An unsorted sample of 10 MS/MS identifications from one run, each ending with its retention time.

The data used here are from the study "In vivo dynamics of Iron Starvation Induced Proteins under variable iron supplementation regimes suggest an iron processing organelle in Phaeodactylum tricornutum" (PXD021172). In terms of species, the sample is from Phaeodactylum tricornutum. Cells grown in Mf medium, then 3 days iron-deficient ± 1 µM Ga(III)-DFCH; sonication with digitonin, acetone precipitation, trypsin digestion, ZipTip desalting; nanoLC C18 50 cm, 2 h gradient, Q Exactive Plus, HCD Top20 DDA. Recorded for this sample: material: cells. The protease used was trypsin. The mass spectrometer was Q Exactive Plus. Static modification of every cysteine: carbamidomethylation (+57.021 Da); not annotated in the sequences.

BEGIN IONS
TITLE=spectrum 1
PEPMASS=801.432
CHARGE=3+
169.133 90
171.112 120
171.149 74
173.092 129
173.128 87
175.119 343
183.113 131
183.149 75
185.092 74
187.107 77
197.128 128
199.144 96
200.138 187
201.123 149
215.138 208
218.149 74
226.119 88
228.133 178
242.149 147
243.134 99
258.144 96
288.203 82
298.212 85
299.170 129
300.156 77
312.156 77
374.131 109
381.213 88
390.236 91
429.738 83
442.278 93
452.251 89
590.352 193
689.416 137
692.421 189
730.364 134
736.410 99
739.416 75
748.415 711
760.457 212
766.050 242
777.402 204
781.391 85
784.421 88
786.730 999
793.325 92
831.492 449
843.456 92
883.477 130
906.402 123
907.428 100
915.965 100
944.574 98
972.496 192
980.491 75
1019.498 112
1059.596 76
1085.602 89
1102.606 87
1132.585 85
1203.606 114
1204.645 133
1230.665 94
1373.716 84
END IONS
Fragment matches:
218.149,y2 +AK
390.236,y4 +TA
590.352,y6 +SL
689.416,y7 +V
760.457,y8 +A
831.492,y9 +A
944.574,y10 +I
1059.596,y11 +D
1230.665,y13 +GN
173.092,b2 +TA
730.364,b7
843.456,b8 +I
972.496,b9 +E
200.138,y2-18
201.123,y2-17
187.107,y4-17^2+
777.402,b15-18^2+
242.149,internal AAV
258.144,internal ASV
300.156,internal DIA
374.131,internal SGND
Top candidate: TASVKDQIELSGNDIAAVSLTAAK [confident]
Recorded at 54.5 min

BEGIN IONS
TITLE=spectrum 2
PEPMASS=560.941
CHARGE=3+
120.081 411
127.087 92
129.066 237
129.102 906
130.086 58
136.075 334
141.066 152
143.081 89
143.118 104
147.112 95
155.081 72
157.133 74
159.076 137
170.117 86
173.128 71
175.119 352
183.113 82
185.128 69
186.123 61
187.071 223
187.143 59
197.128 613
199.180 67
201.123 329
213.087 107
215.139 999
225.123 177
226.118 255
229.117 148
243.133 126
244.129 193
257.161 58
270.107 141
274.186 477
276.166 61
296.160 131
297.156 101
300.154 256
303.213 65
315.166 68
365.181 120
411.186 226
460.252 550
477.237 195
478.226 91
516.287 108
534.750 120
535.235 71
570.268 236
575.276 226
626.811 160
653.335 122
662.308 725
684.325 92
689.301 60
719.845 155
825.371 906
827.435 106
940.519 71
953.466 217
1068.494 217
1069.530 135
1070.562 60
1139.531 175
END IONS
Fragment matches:
175.119,y1 +R
274.186,y2 +V
460.252,y4 +GE
575.276,y5 +D
662.308,y6 +S
825.371,y7 +Y
953.466,y8 +K
477.237,y8^2+
1068.494,y9 +D
534.750,y9^2+
1139.531,y10 +A
570.268,y10^2+
626.811,y11^2+ +I
684.325,y12^2+ +D
719.845,y13^2+ +A
243.133,b2 +EI
257.161,y2-17
225.123,b2-18
296.160,b3-18
411.186,b4-18
215.139,a2
157.133,internal IA-28
159.076,internal AD-28
185.128,internal IA
187.071,internal AD
201.123,internal DI-28
229.117,internal DI
244.129,internal DK
300.154,internal IAD
315.166,internal ADK
478.226,internal ADKY
136.075,imm Y
Top candidate: EIADIADKYSDGEVR [confident]
Recorded at 38.2 min

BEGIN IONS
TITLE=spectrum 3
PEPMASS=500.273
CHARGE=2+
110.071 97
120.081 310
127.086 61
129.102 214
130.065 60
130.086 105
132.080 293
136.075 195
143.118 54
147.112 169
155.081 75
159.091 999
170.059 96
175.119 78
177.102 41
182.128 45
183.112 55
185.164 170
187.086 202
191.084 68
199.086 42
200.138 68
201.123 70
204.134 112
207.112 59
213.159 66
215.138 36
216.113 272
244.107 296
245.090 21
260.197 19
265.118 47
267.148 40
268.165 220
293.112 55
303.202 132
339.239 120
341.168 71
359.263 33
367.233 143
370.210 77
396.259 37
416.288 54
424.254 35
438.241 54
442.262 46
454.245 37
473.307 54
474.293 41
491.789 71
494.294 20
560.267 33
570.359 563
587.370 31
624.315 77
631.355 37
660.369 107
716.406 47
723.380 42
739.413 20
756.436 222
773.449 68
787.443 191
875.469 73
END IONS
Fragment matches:
147.112,y1 +K
204.134,y2 +G
303.202,y3 +V
416.288,y4 +L
473.307,y5 +G
570.359,y6 +P
756.436,y7 +W
244.107,b2 +GW
129.102,y1-18
130.086,y1-17
739.413,y7-17
370.210,y7-17^2+
216.113,a2
127.086,internal PG-28
155.081,internal PG
185.164,internal LV-28
213.159,internal LV
268.165,internal PGL
367.233,internal PGLV
424.254,internal PGLVG
454.245,internal WPGL
159.091,imm W
Top candidate: GWWPGLVGK [confident]
Probably mixed in: QVIWDVLK (2+, m/z 500.79): y2 260.197, y3 359.263, y4 474.293, y5 660.369, y6 773.449
Recorded at 58.5 min

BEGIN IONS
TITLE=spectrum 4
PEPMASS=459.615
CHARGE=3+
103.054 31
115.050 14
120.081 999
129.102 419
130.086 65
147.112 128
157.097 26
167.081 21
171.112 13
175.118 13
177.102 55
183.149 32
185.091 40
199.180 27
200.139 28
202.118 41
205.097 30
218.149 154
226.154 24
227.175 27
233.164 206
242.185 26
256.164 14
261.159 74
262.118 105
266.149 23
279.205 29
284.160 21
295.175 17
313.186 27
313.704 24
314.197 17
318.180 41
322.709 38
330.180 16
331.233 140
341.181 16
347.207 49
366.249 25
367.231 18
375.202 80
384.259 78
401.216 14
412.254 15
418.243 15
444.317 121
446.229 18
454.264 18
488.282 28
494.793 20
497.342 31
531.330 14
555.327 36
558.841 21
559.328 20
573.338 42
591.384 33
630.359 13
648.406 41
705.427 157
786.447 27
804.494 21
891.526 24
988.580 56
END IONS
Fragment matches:
147.112,y1 +K
218.149,y2 +A
331.233,y3 +L
444.317,y4 +L
591.384,y5 +F
648.406,y6 +G
705.427,y7 +G
804.494,y8 +V
891.526,y9 +S
988.580,y10 +P
494.793,y10^2+
558.841,y11^2+ +K
261.159,b2 +FL
573.338,b5 +KPS
786.447,b8 +VGG
129.102,y1-18
130.086,y1-17
200.139,y2-18
555.327,b5-18
233.164,a2
115.050,internal GG
157.097,internal VG
167.081,internal PS-18
177.102,internal GF-28
185.091,internal PS
199.180,internal LL-28
205.097,internal GF
226.154,internal KP
227.175,internal LL
242.185,internal LK
262.118,internal GGF
266.149,internal PSV-18
284.160,internal PSV
295.175,internal KPS-18
313.186,internal KPS
318.180,internal GFL
341.181,internal PSVG
375.202,internal GGFL
412.254,internal KPSV
120.081,imm F
Top candidate: FLKPSVGGFLLAK [confident]
Recorded at 51.2 min

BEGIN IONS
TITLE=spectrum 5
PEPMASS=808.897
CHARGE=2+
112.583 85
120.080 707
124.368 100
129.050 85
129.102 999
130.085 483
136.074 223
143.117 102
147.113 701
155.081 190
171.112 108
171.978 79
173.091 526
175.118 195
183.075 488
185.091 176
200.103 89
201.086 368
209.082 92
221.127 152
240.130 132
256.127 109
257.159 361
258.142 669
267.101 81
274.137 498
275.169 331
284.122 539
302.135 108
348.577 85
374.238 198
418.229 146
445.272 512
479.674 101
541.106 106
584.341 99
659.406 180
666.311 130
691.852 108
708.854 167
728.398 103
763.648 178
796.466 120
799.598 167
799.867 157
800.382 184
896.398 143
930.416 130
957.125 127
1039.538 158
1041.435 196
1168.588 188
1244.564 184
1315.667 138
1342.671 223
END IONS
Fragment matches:
147.113,y1 +K
275.169,y2 +Q
374.238,y3 +V
445.272,y4 +A
659.406,y6 +TI
796.466,y7 +H
1039.538,y9 +DQ
1168.588,y10 +E
1315.667,y11 +F
708.854,y12^2+ +T
201.086,b2 +EA
302.135,b3 +T
129.102,y1-18
130.085,y1-17
257.159,y2-18
258.142,y2-17
183.075,b2-18
284.122,b3-18
1041.435,b9-18
173.091,a2
274.137,a3
800.382,precursor-17^2+
143.117,internal AV-28
171.112,internal AV
120.080,imm F
Top candidate: EATFEDQHTIAVQK [confident]
Recorded at 26.3 min

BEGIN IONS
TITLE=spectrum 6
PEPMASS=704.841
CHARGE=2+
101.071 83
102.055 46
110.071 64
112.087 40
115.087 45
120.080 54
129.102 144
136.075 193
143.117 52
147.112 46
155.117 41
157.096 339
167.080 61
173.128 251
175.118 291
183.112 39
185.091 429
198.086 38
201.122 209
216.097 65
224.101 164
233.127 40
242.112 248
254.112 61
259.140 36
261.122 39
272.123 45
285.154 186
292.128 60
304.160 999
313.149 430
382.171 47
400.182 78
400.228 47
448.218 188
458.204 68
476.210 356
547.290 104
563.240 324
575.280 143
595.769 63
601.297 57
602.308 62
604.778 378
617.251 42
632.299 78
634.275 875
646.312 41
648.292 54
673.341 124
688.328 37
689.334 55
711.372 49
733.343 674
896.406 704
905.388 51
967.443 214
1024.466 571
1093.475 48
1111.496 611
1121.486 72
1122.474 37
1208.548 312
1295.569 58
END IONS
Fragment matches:
175.118,y1 +R
304.160,y2 +E
476.210,y4 +GD
563.240,y5 +S
634.275,y6 +A
733.343,y7 +V
896.406,y8 +Y
967.443,y9 +A
1024.466,y10 +G
1111.496,y11 +S
1208.548,y12 +P
604.778,y12^2+
1295.569,y13 +S
648.292,y13^2+
201.122,b2 +IS
617.251,y6-17
595.769,y12-18^2+
183.112,b2-18
173.128,a2
157.096,internal SP-28
167.080,internal SP-18
185.091,internal SP
198.086,internal SGA-18
216.097,internal SGA
224.101,internal PSG-18
242.112,internal PSG
254.112,internal SPS-18
272.123,internal SPS
292.128,internal GAY
313.149,internal PSGA
575.280,internal PSGAYV
102.055,imm E
112.087,imm R-17
136.075,imm Y
Top candidate: ISPSGAYVASGDER [confident]
Recorded at 25.6 min

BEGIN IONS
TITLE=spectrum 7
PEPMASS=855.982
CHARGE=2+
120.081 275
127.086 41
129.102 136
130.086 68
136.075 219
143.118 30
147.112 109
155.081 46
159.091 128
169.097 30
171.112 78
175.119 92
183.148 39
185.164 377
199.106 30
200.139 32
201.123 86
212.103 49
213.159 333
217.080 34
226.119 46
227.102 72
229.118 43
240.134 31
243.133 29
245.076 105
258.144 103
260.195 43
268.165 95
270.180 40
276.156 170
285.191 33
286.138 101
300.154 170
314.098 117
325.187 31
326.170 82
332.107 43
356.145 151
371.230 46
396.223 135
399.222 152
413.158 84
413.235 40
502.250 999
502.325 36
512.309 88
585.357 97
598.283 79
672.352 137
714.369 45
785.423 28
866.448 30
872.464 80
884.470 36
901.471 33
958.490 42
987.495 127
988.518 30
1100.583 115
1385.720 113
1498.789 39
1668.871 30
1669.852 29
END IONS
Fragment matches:
147.112,y1 +K
276.156,y2 +E
502.250,y4 +PE
672.352,y6 +GI
872.464,y8 +SL
987.495,y9 +D
1100.583,y10 +L
1385.720,y13 +GEV
1498.789,y14 +I
213.159,b2 +LV
512.309,b5 +IGE
129.102,y1-18
130.086,y1-17
258.144,y2-18
185.164,a2
143.118,internal IG-28
171.112,internal IG
199.106,internal PE-28
201.123,internal SL
227.102,internal PE
229.118,internal EV
268.165,internal GIP
270.180,internal VIG
286.138,internal GEV
300.154,internal IGE
356.145,internal PEE
371.230,internal SLGI
399.222,internal VIGE
Top candidate: LVIGEVLDSLGIPEEK [confident]
Recorded at 78.8 min

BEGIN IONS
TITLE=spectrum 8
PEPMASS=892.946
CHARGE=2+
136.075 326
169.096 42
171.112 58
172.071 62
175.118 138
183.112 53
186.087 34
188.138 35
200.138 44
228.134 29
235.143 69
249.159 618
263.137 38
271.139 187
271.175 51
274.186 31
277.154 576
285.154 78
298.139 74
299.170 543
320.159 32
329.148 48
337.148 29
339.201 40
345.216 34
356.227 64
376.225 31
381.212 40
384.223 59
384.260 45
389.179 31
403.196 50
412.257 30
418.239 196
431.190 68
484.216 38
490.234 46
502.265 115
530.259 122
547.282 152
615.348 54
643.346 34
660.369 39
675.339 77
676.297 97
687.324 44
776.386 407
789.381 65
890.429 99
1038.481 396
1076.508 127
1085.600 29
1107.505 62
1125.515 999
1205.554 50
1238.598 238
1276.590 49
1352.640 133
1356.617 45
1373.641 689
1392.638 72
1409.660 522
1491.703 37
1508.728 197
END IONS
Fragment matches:
175.118,y1 +R
274.186,y2 +V
418.239,y4 +GS
675.339,y6 +QE
776.386,y7 +T
1038.481,y9 +FD
1125.515,y10 +S
1352.640,y12 +NL
1409.660,y13 +G
1508.728,y14 +V
277.154,b2 +LY
376.225,b3 +V
547.282,b5 +GN
660.369,b6 +L
1238.598,b11
1107.505,y10-18
1392.638,y13-17
1491.703,y14-17
530.259,b5-17
643.346,b6-17
249.159,a2
172.071,internal GN
200.138,internal NL-28
228.134,internal NL
235.143,internal YV-28
263.137,internal YV
271.139,internal VGN
285.154,internal GNL
320.159,internal YVG
384.223,internal VGNL
136.075,imm Y
Top candidate: LYVGNLSFDTQEGSVR [confident]
Probably mixed in: LGQIPAEWTLGENNSR (2+, m/z 892.95): b2 171.112, b3 299.170, b4 412.257, y4 490.234, y6 676.297, y7 789.381, y8 890.429, y9 1076.508, y10 1205.554, y11 1276.590, y12 1373.641
Recorded at 54.8 min

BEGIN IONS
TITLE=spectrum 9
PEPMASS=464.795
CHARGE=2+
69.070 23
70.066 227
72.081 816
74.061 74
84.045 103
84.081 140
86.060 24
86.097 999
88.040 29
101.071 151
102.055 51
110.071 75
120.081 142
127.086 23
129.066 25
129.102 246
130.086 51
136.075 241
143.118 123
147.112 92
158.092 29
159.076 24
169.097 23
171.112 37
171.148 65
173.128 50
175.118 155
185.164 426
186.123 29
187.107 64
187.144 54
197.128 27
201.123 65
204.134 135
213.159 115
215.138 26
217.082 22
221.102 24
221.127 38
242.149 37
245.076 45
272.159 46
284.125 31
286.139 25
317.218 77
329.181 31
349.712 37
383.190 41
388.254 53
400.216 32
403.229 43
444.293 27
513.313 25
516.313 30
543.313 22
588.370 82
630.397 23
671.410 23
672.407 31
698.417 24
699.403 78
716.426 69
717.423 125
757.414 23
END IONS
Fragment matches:
147.112,y1 +K
204.134,y2 +G
317.218,y3 +L
388.254,y4 +A
588.370,y6 +SL
716.426,y7 +Q
213.159,b2 +VL
129.102,y1-18
130.086,y1-17
186.123,y2-18
187.107,y2-17
698.417,y7-18
699.403,y7-17
349.712,y7-18^2+
185.164,a2
143.118,internal LG-28
171.112,internal LG
173.128,internal SL-28
201.123,internal SL
242.149,internal LQ
272.159,internal SLA
329.181,internal LQS
400.216,internal QSLA
72.081,imm V
84.045,imm Q-17
84.081,imm K-17
86.097,imm L/I
101.071,imm Q
Top candidate: VLQSLALGK [confident]
Recorded at 35.0 min

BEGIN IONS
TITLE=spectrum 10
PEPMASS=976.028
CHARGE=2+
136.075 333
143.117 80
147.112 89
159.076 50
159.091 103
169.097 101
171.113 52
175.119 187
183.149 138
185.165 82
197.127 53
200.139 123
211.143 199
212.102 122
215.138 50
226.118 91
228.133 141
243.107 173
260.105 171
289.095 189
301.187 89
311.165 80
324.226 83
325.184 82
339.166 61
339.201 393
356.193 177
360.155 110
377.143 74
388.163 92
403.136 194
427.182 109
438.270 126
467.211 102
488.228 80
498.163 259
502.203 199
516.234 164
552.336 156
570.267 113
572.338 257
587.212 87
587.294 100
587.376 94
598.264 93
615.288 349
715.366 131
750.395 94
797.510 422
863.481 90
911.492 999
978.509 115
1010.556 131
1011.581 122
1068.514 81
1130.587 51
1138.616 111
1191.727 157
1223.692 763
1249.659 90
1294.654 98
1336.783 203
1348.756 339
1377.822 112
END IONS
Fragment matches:
147.112,y1 +K
587.376,y5
797.510,y7 +PI
1223.692,y11
1336.783,y12 +I
260.105,b2 +VC
388.163,b3 +Q
502.203,b4 +N
615.288,b5 +I
598.264,b5-17
587.294,a5
324.226,internal IIP
356.193,internal QNI
403.136,internal CQN
427.182,internal PDDV
438.270,internal NIIP
552.336,internal PILLD
Top candidate: VCQNIIPDDVPILLDVK [confident]
Recorded at 75.3 min